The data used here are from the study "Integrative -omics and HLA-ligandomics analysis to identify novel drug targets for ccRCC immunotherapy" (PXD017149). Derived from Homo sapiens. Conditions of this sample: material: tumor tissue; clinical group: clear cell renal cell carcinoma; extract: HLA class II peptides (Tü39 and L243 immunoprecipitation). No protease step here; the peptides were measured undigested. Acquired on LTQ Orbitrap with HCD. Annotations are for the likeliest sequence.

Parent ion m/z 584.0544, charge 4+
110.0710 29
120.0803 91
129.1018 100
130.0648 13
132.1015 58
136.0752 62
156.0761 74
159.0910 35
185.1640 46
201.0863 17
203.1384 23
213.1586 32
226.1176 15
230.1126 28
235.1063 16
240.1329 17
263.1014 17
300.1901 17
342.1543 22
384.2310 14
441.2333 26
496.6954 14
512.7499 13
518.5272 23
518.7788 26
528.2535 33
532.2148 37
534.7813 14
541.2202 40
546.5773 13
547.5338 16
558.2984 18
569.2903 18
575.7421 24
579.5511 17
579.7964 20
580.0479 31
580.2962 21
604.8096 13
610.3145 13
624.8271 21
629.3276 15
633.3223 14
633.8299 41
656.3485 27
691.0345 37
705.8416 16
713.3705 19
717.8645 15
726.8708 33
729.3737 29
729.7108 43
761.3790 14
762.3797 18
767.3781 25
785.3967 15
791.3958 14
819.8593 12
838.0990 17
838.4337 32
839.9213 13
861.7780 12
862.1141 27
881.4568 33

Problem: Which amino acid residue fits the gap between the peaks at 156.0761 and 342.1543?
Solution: Observed 186.0782, residue mass 186.0793, matched to tryptophan (W).

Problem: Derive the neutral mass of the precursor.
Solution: In daltons, 2332.188, from (m/z − 1.00728) × 4.

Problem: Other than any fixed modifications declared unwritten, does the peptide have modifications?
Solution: The answer is no.

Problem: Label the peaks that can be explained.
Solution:
156.0761,y1
342.1543,y2
528.2535,y4
656.3485,y5
881.4568,y7
633.3223,y10++
629.3276,y15+++
691.0345,y17+++
518.5272,y17++++
729.3737,y18+++
263.1014,b2
534.7813,b9++
633.8299,b11++
726.8708,b12++
767.3781,y6-NH3
624.8271,b11-H2O++
717.8645,b12-H2O++
235.1063,a2
579.5511,p-H2O++++
579.7964,p-NH3++++
185.1640,internal-VL-CO
213.1586,internal-VL
226.1176,internal-PQ
110.0710,immonium H
120.0803,immonium F
159.0910,immonium W
518.7788,y17++++ isotope
580.0479,p-NH3++++ isotope
580.2962,p-NH3++++ 2nd isotope
729.7108,y18+++ isotope

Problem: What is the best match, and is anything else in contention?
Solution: FDGKDVLRHPTWPQKSVWH
Chance of being right: 0.99